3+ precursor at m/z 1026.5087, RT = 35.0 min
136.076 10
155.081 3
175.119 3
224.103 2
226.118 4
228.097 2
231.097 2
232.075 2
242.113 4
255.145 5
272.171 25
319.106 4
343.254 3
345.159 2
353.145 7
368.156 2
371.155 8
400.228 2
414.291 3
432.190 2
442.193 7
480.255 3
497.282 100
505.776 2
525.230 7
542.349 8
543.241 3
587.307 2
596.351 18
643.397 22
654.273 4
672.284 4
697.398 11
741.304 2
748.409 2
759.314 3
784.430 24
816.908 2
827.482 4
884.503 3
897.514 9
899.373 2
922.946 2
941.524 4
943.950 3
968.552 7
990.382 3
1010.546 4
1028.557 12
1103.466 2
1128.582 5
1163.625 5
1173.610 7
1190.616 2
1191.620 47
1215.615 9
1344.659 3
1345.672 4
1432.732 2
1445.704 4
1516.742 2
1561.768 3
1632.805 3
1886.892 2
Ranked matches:
1) (tmt)-LAQTPSGGSYPGSEATESC(cam)ALSTVPQPR | very strong, 99%
Modifications: a TMT 6/10/11-plex tag on the N-terminus and carbamidomethylation on C19
Formula: C127[13C]4H210N35[15N]O47S
Explained intensity: 89%
Bond coverage: 24 of 27
Precursor neutral mass: 3076.504 Da
Order taken from the database: P5-S6, P11-S13
Fragment matches: 136.08 immonium Y, 155.08 int(PG), 175.12 y1, 224.10 int(PSG-H2O), 226.12 int(PQ), 231.10 int(TE), 232.08 int(C(cam)A), 242.11 int(PSG), 255.15 y2-NH3, 272.17 y2, 319.11 int(SC(cam)A), 343.25 b1, 345.16 int(C(cam)AL), 371.16 int(PGSE), 400.23 y3, 414.29 b2, 432.19 int(SC(cam)AL), 442.19 int(PGSEA), 480.26 y4-NH3, 497.28 y4, 542.35 b3, 543.24 int(PGSEAT), 596.35 y5, 643.40 b4, 697.40 y6, 784.43 y7, 827.48 b6, 884.50 b7, 897.51 y8, 941.52 b8, 943.95 y18^2, 968.55 y9, 1010.55 b9-H2O, 1028.56 b9, 1128.58 y10, 1163.63 a10, 1173.61 b10-H2O, 1191.62 b10, 1215.62 y11, 1344.66 y12, 1345.67 y12 isotope, 1432.73 b13, 1445.70 y13, 1516.74 y14, 1561.77 b14, 1632.81 b15, 1886.89 y18

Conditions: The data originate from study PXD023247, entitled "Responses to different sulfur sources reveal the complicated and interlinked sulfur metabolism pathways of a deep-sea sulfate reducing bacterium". organism=Oceanidesulfovibrio marinus. Sample details: run type: fraction series; strain: CS1; material: cells. Proteins were cut into peptides with trypsin. Peptides were fragmented with HCD and the spectra were recorded on Q Exactive Plus.